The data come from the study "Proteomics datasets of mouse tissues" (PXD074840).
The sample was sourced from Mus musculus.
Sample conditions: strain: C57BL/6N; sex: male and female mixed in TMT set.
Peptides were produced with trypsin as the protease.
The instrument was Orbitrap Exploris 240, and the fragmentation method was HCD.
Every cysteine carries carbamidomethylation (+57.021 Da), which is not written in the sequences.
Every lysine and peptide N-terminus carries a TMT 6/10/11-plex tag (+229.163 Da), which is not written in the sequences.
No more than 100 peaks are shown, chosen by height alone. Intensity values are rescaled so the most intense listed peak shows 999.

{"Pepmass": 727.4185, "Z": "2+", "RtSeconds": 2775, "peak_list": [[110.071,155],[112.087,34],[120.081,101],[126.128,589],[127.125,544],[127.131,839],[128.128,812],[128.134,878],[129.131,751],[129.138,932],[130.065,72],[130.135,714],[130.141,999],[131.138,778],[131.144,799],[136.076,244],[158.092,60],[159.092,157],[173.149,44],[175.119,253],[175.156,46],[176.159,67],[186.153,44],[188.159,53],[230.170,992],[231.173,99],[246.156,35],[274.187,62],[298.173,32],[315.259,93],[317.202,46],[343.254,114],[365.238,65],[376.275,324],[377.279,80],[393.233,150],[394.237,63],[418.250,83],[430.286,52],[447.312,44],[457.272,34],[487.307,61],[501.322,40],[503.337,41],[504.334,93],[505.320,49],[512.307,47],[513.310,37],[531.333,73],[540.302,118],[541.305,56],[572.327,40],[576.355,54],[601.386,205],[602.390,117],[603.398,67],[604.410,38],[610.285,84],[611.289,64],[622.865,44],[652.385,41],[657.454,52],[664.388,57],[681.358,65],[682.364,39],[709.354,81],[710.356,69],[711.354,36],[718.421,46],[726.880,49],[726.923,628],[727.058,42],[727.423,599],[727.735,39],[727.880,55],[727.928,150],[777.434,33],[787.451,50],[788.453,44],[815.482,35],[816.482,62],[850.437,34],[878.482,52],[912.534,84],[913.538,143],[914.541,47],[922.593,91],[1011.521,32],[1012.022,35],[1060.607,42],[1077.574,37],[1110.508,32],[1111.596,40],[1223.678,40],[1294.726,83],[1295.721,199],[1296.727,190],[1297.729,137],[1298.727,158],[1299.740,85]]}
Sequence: LSAYVDEAK - 99%
Chemical formula: C60[13C]8H110N12[15N]2O20; Calculated mass: 1452.8230 Da; Mass error: -0.4 ppm; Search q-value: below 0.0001; Protein: APOBEC1 complementation factor (A1cf, Q5YD48); Species: Mus musculus; Residues the ladder does not order: V5-D6
Fragment ions: reporter (126.128), reporter (127.125), reporter (127.131), reporter (128.128), reporter (128.134), reporter (129.131), reporter (129.138), reporter (130.135), reporter (130.141), reporter (131.138), reporter (131.144), imm. Y (136.076), intact tag (230.170), intact tag 13C (231.173), a1 (315.259), b1 (343.254), y1 (376.275), y1 13C (377.279), b2 (430.286), y2 (447.312), b3 (501.322), y3 (576.355), b4 (664.388), precursor(2+) (727.423), precursor(2+) 13C (727.928), b6 (878.482)